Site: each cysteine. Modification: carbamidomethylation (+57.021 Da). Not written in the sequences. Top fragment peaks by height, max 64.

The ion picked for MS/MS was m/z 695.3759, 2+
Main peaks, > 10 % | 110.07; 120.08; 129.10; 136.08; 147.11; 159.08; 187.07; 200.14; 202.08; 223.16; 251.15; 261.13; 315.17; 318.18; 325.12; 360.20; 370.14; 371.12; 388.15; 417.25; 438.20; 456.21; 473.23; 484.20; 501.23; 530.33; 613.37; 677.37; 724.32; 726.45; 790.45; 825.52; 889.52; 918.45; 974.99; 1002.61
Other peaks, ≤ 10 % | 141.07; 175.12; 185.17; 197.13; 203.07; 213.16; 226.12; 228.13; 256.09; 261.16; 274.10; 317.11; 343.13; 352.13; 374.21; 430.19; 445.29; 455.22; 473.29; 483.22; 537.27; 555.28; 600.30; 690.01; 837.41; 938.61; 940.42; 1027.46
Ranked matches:
#1 ADSNIVIM[Oxidation]LVGNK (confident, 99%)
Formula: C59H104N16O20S
Calculated mass: 1388.7334 Da
Mass error: +2.8 ppm
Intensity explained: 74%
Cleavages seen: 11 of 12
Measured neutral mass: 1388.737 Da
Order taken from the database: A1-D2
Annotated peaks: 147.11 [y1 +K], 261.16 [y2 +N], 318.18 [y3 +G], 417.25 [y4 +V], 530.33 [y5 +L], 677.37 [y6 +M[Oxidation]], 790.45 [y7 +I], 889.52 [y8 +V], 1002.61 [y9 +I], 187.07 [b2 +AD], 274.10 [b3 +S], 388.15 [b4 +N], 501.23 [b5 +I], 600.30 [b6 +V], 129.10 [y1-H2O], 613.37 [y6-CH4SO], 726.45 [y7-CH4SO], 825.52 [y8-CH4SO], 256.09 [b3-H2O], 370.14 [b4-H2O], 371.12 [b4-NH3], 483.22 [b5-H2O], 484.20 [b5-NH3], 159.08 [a2], 185.17 [internal-IV-CO], 200.14 [internal-NI-CO], 202.08 [internal-SN], 203.07 [internal-DS], 213.16 [internal-IV], 228.13 [internal-NI], 261.13 [internal-IM[Oxidation]], 315.17 [internal-SNI], 317.11 [internal-DSN], 360.20 [internal-VIM[Oxidation]], 374.21 [internal-IM[Oxidation]L], 430.19 [internal-DSNI]

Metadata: Sample species: Homo sapiens. Spectra were acquired by HCD fragmentation.